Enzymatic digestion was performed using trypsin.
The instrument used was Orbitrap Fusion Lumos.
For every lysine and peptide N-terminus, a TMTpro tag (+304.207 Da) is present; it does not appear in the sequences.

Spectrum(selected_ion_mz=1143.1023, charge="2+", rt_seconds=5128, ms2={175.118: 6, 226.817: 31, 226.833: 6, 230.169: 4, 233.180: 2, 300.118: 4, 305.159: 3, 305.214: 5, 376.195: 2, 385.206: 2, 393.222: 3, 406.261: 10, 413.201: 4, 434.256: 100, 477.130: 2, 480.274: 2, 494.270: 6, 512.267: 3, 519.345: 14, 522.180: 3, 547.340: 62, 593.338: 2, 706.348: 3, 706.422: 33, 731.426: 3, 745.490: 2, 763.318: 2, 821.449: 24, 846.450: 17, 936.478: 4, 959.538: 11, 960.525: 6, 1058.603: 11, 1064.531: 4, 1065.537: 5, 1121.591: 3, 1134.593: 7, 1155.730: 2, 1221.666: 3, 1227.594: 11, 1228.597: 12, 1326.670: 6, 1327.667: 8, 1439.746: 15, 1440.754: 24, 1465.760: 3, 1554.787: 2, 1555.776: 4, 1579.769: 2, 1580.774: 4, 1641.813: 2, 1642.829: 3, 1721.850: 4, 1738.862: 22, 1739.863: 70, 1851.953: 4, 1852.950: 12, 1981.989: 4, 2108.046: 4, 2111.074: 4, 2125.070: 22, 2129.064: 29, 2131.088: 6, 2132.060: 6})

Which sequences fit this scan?
1. EIPSDIVYQDDLVTAFR | firm, 99%

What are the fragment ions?
434.26 b1; 547.34 b2; 706.42 y6; 1440.75 y12 iso1; 821.45 y7; 1738.86 y15; 846.45 b5; 1439.75 y12; 519.35 a2; 1228.60 y10 iso1; 1058.60 b7; 959.54 b6; 1227.59 y10; 406.26 a1; 1327.67 y11 iso1; 1134.59 p-NH3^2; 494.27 y4; 175.12 y1; 1326.67 y11; 1065.54 y9 iso1; 305.21 tag ion; 936.48 y8; 2111.07 b16; 1064.53 y9; 1580.77 b11 iso1; 413.20 internal IPSD; 1851.95 y16; 1721.85 y15-NH3; 300.12 internal PSD; 305.16 y2-NH3; 393.22 y3; 522.18 internal YQDD; 1221.67 b8; 731.43 b4; 1642.83 y14 iso1; 512.27 internal PSDIV; 593.34 y5; 1579.77 b11; 1554.79 y13; 1641.81 y14; 376.20 y3-NH3

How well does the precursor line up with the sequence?
Referenced to the computed m/z of 1143.1029, the error is -0.5 ppm.